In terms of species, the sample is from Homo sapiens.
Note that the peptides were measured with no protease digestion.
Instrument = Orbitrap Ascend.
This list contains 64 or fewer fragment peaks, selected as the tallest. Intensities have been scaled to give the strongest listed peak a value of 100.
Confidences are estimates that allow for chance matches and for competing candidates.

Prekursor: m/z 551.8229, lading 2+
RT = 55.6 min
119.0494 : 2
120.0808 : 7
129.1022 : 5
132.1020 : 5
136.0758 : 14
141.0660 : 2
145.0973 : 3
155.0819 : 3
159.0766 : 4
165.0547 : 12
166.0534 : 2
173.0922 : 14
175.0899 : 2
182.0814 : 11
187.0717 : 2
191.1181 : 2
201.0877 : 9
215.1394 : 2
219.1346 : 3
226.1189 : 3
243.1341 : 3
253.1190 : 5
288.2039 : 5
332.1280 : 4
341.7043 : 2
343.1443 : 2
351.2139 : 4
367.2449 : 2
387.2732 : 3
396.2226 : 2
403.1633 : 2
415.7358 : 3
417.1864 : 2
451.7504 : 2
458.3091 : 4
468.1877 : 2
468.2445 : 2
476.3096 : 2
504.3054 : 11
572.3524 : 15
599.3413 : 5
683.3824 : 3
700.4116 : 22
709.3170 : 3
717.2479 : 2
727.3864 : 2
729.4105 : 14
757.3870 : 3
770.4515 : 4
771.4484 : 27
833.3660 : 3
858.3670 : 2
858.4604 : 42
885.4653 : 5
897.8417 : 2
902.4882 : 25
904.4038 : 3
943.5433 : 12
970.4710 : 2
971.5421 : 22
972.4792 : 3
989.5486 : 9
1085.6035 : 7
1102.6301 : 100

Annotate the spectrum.
- y1, 132.1020
- y5, 599.3413
- y8, 989.5486
- b3, 367.2449
- b4, 504.3054
- b6, 729.4105
- b7, 858.4604
- b8, 971.5421
- a4, 476.3096
- a8, 943.5433
- parent, 1102.6301
- internal PQEL, 468.2445

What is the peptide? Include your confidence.
LPRHPQELL
Conf.: 0.98
Not ruled out: none found
Probable co-eluting peptide: AEMAQNAVRL, charge 2, m/z 551.79; its peaks: b2 201.0877, y2 288.2039, b3 332.1280, y3 387.2732, b4 403.1633, y4 458.3091, y5 572.3524, y6 700.4116, y7 771.4484, y8 902.4882